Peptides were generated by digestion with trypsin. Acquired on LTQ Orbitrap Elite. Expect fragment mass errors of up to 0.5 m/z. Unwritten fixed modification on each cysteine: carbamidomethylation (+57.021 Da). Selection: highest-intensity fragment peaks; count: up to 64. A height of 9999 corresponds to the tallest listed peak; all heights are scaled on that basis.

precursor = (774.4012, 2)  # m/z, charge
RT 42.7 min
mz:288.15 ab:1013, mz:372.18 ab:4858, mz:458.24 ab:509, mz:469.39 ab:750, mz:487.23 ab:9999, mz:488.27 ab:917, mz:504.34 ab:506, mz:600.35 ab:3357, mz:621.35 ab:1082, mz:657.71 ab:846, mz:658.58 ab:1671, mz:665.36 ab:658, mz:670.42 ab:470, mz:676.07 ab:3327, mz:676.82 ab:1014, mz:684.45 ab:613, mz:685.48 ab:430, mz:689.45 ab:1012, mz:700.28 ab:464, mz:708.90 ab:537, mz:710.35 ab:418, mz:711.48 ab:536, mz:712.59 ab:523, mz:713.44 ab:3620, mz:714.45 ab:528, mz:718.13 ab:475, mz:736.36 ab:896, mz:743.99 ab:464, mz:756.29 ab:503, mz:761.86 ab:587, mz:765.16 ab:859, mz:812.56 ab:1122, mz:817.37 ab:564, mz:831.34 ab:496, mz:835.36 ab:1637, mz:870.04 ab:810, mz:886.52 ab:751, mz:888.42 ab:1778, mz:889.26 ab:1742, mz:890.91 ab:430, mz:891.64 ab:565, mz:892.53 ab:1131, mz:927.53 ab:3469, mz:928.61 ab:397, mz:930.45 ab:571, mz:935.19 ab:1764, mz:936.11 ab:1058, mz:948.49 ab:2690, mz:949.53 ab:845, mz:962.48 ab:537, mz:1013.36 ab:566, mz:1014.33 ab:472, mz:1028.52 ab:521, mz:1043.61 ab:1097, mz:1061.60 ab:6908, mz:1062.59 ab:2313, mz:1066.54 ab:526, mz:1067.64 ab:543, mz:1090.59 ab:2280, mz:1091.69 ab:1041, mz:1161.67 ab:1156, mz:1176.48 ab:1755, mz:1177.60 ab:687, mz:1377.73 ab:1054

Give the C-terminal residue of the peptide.
Lysine, symbol K.

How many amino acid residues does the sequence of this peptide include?
Residues: 14.

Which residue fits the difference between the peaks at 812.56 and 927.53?
The peaks are 114.97 apart, matching aspartate (D) with residue mass 115.03.

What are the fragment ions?
372.18: y(3) | 487.23: y(4) | 600.35: y(5) | 713.44: y(6) | 812.56: y(7) | 927.53: y(8) | 1090.59: y(9) | 1161.67: y(10) | 1377.73: y(12) | 689.45: y(12)^2 | 458.24: b(5) | 621.35: b(6) | 736.36: b(7) | 835.36: b(8) | 948.49: b(9) | 1061.60: b(10) | 1176.48: b(11) | 469.39: y(4)-H2O | 817.37: b(8)-H2O | 930.45: b(9)-H2O | 1043.61: b(10)-H2O | 488.27: y(4) isotope | 714.45: y(6) isotope | 928.61: y(8) isotope | 949.53: b(9) isotope | 1062.59: b(10) isotope | 1091.69: y(9) isotope | 1177.60: b(11) isotope

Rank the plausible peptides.
AVSEAYDVLIDPQK 99%